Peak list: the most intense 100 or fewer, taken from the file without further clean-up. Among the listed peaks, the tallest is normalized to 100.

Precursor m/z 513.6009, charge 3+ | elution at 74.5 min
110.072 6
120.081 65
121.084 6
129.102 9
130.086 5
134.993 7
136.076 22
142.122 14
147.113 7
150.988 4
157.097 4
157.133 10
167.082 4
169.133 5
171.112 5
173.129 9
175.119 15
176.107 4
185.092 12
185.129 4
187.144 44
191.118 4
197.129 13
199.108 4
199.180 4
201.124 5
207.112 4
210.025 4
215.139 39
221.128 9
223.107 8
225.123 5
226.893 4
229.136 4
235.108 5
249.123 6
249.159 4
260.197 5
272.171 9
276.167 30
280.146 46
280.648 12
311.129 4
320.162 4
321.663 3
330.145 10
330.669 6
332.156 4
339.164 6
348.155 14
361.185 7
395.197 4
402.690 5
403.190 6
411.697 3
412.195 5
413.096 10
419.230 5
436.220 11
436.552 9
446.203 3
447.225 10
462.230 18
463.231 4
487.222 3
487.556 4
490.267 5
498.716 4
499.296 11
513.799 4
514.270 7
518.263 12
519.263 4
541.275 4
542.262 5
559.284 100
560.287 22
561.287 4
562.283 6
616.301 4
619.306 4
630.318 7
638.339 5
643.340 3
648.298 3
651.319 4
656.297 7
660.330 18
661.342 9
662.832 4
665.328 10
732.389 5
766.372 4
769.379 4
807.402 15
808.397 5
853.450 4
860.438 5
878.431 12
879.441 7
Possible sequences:
- ITPSYVAFTPTGER - very strong, 99%
PTMs: none | Formula: C70H107N17O22 | Theoretical neutral mass: 1537.7777 Da | Mass error: +2.1 ppm | Cleavages seen: 9 of 13 | Taxon: Pristionchus pacificus | Measured neutral mass: 1537.781 Da
Fragment assignments:
y1+	175.119
y3+	361.185
y4+	462.230
y5+	559.284
y5++	280.146
y6+	660.330
y6++	330.669
y7+	807.402
y8+	878.431
y12++	662.832
b2+	215.139
b5+	562.283
b7+	732.389
y4-NH3++	223.107
y5-H2O+	541.275
y5-NH3+	542.262
y6-H2O++	321.663
y7-H2O++	395.197
b2-H2O+	197.129
b6-H2O+	643.340
a2+	187.144
int PS-CO	157.097
int PS-H2O	167.082
int VA	171.112
int PS	185.092
int TP	199.108
int FT-CO	221.128
int FT	249.123
int AFT	320.162
int PSY-H2O	330.145
int PSY	348.155
int VAFT	419.230
int PSYV	447.225
int PSYVA	518.263
int PSYVAF	665.328
imm(F)	120.081
imm(Y)	136.076
imm(F) M+1	121.084
y5++ M+1	280.648
y4+ M+1	463.231
int PSYVA M+1	519.263
y5+ M+1	560.287
y5+ M+2	561.287
y8+ M+1	879.441

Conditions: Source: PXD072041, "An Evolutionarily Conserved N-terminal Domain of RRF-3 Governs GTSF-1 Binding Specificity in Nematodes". The study covers Caenorhabditis briggsae and Pristionchus pacificus. Peptides were generated by digestion with trypsin. MS/MS on Q Exactive Plus, fragmentation by HCD.